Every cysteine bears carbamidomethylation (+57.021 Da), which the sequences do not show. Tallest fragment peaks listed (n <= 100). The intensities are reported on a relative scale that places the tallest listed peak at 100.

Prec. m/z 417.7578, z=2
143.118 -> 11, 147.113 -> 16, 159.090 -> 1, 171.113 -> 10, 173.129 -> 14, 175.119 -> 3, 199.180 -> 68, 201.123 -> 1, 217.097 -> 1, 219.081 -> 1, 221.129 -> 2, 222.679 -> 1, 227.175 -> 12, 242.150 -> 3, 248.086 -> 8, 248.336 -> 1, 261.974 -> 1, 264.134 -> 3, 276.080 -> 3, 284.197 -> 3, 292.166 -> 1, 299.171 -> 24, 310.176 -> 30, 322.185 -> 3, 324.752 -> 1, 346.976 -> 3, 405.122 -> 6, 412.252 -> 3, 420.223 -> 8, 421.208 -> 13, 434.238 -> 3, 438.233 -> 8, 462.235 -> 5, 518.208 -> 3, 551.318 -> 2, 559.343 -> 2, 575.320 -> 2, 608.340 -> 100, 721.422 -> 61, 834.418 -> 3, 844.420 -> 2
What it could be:
#1 ILGLQYK (0.99)
Monoisotopic mass: 833.5011 Da
Precursor error: -0.1 ppm
Cleavages seen: 6 of 6
From protein: DNA topoisomerase 2 top-2 (top-2, Q23670)
Organism: Caenorhabditis elegans
Ions assigned:
147.11	y1
310.18	y2
438.23	y3
551.32	y4
608.34	y5
721.42	y6
227.18	b2
284.20	b3
292.17	y2-H2O
420.22	y3-H2O
421.21	y3-NH3
199.18	a2
143.12	internal LG-CO
171.11	internal LG
242.15	internal LQ
299.17	internal GLQ
412.25	internal LGLQ
462.24	internal GLQY

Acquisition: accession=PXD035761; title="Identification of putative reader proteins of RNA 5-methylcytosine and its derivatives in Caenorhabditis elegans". organism=Caenorhabditis elegans. Conditions of this sample: material: whole worm lysate, RNA bait pulldown; time: gravid adult; medium: NGM plates with E. coli HB101. Digestion enzyme: trypsin. MS used: Q Exactive. Note that fragments of known charge are reported as if singly charged.